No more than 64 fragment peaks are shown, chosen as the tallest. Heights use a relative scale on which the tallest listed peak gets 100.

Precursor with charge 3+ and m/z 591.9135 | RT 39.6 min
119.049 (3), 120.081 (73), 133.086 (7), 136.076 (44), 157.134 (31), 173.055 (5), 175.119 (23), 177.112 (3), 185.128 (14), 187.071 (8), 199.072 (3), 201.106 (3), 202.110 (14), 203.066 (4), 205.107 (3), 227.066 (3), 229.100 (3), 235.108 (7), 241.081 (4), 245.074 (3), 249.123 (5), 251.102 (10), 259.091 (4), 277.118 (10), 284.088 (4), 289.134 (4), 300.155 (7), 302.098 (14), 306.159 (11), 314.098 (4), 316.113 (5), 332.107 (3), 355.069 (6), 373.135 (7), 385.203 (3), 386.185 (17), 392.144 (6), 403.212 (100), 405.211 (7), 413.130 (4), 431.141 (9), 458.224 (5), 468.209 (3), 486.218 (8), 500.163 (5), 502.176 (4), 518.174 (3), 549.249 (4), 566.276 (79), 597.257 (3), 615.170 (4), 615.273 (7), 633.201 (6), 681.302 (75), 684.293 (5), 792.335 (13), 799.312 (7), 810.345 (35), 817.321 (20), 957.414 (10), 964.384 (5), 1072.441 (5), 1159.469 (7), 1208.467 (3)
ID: ALDGEESDFEDYPMR 99%
Modified residues: none
Elemental formula: C75H108N18O30S
Precursor mass error: -0.7 ppm
Bonds covered: 12 of 14
Protein: Spindle and kinetochore-associated protein 3 (SKA3, Q8IX90)
Precursor neutral mass: 1772.719 Da
Order not shown by the fragments: A1-L2, G4-E5
What each peak is: y3 at 403.21; y4 at 566.28; y5 at 681.30; immonium F at 120.08; immonium Y at 136.08; y6 at 810.35; a2 at 157.13; y1 at 175.12; b8 at 817.32; y3-NH3 at 386.19; int. DGE at 302.10; b2 at 185.13; y3++ at 202.11; y6-H2O at 792.34; y2 at 306.16; y7 at 957.41; int. FE at 277.12; int. DGEE at 431.14; b5 at 486.22; int. GE at 187.07; b8-H2O at 799.31; b3 at 300.16; y9 at 1159.47; int. DFE at 392.14; int. DG at 173.06; int. GEE at 316.11; b9 at 964.38; int. FE-CO at 249.12; y8 at 1072.44; a5 at 458.22; int. EE-H2O at 241.08; int. EE at 259.09; int. DGE-H2O at 284.09; y2-NH3 at 289.13; int. ESD-H2O at 314.10; y4-NH3 at 549.25; int. SD at 203.07; b11 at 1208.47; int. PM at 229.10; b5-H2O at 468.21; int. PM-CO at 201.11; b6-H2O at 597.26; y3-H2O at 385.20; int. ESD at 332.11

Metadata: The biological material was derived from Homo sapiens. Digestion protease: trypsin. How were the ions fragmented? By HCD.